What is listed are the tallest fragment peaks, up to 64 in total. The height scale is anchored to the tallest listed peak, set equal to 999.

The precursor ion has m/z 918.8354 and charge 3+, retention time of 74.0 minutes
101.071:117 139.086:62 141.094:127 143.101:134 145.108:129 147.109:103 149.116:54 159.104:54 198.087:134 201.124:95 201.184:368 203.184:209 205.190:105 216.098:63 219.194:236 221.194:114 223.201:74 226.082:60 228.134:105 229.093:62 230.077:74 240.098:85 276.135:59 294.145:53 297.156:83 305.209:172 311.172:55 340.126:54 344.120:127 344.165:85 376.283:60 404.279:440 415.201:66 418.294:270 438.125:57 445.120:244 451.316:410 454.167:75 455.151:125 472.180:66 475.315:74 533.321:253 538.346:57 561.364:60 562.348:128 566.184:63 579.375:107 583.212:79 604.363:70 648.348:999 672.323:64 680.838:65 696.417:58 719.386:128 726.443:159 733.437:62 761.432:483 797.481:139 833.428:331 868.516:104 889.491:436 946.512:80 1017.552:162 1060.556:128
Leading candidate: [iTRAQ8plex]-VEDIQQNNDVVQSLAAFQK[iTRAQ8plex]
Confidence in the match: very strong
Alternative assignments: none
Calculated monoisotopic mass: 2753.4809 Da
Mass error: +1.2 ppm
From protein: Bifunctional apoptosis regulator (Bfar, Q5PQN2)
Neutral mass: 2753.484 Da
Residues whose order the peaks leave open: N7-L14
Explained peaks:
101.071 117 immonium Q
139.086 62 unassigned
141.094 127 unassigned
143.101 134 unassigned
145.108 129 unassigned
147.109 103 unassigned
149.116 54 unassigned
159.104 54 unassigned
198.087 134 int. QS-18
201.124 95 int. SL
201.184 368 unassigned
203.184 209 unassigned
205.190 105 unassigned
216.098 63 int. QS
219.194 236 unassigned
221.194 114 unassigned
223.201 74 unassigned
226.082 60 unassigned
228.134 105 int. VQ
229.093 62 int. NN
230.077 74 int. ND
240.098 85 unassigned
276.135 59 int. FQ
294.145 53 unassigned
297.156 83 unassigned
305.209 172 intact tag
311.172 55 unassigned
340.126 54 unassigned
344.120 127 int. NND
344.165 85 unassigned
376.283 60 a1
404.279 440 b1
415.201 66 unassigned
418.294 270 unassigned
438.125 57 unassigned
445.120 244 unassigned
451.316 410 y1
454.167 75 unassigned
455.151 125 unassigned
472.180 66 int. QNND
475.315 74 unassigned
533.321 253 b2
538.346 57 unassigned
561.364 60 y2-18
562.348 128 y2-17
566.184 63 unassigned
579.375 107 y2
583.212 79 unassigned
604.363 70 unassigned
648.348 999 b3
672.323 64 unassigned
680.838 65 unassigned
696.417 58 unassigned
719.386 128 unassigned
726.443 159 y3
733.437 62 a4
761.432 483 b4
797.481 139 y4
833.428 331 unassigned
868.516 104 y5
889.491 436 b5
946.512 80 unassigned
1017.552 162 b6
1060.556 128 unassigned

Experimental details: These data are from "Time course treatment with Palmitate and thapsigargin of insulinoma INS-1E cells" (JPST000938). Source organism: Rattus rattus. Sample details: material: INS-1E insulinoma cells; strain: INS-1E. Digested with trypsin. Spectra were acquired by HCD fragmentation; the instrument was LTQ Orbitrap Velos.